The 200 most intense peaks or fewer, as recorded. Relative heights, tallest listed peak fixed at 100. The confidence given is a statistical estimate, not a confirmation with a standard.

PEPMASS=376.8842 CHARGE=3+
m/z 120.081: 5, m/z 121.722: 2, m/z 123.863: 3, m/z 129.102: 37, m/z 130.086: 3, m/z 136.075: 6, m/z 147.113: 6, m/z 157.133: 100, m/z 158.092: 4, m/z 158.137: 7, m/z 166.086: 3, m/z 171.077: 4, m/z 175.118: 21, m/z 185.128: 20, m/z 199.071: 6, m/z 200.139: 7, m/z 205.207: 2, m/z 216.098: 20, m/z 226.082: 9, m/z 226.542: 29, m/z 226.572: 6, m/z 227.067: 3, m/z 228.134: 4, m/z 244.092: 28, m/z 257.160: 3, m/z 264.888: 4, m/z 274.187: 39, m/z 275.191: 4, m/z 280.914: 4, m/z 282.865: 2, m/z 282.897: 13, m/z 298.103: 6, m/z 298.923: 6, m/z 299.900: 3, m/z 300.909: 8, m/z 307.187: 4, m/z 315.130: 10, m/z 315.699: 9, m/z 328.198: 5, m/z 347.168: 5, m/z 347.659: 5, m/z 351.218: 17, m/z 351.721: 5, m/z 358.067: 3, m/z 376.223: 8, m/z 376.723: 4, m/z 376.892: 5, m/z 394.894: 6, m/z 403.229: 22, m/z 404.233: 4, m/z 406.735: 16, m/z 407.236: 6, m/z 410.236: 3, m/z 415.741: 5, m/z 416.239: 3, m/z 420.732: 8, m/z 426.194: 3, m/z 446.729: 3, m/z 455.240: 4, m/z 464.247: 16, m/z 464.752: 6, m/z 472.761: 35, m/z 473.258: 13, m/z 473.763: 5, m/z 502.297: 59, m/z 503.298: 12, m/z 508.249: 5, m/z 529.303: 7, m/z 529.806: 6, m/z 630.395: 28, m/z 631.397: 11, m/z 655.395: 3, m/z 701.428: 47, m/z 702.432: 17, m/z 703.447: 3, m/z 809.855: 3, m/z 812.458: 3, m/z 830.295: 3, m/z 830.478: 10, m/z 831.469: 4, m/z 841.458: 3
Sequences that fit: {"ALNEAKVEVR": 0.99}
Chemical formula: C48H85N15O16 | Monoisotopic mass: 1127.6299 Da | Mass error: +0.8 ppm | Backbone bonds with an ion: 9 of 9 | Measured neutral mass: 1127.631 Da | Stretches of unproven order: none
Ion assignments: a2 (157.13), y4 (502.30), y6 (701.43), y2 (274.19), y8(2+) (472.76), y5 (630.40), internal NE (244.09), y3 (403.23), y1 (175.12), b2 (185.13), internal NE-CO (216.10), y6+i (702.43), y6(2+) (351.22), y7-H2O(2+) (406.74), y8-NH3(2+) (464.25), y4+i (503.30), y5+i (631.40), internal NEA (315.13), y7 (830.48), internal NE-H2O (226.08), y5(2+) (315.70), internal AK (200.14), a2+i (158.14), y9(2+) (529.30), y8-NH3(2+)+i (464.75), y9(2+)+i (529.81), y7-H2O(2+)+i (407.24), y6(2+)+i (351.72), y7(2+) (415.74), internal LN (228.13), y1-NH3 (158.09), y2+i (275.19), y5-NH3(2+) (307.19), y3+i (404.23), y2-NH3 (257.16), y7(2+)+i (416.24), y7-H2O (812.46)

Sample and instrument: The sample originates from Fomitopsis pinicola. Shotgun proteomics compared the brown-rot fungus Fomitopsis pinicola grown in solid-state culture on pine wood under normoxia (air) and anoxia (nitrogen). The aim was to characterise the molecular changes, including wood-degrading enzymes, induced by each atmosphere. Peptides were generated by digestion with trypsin. The peptides were measured on Orbitrap Exploris 480.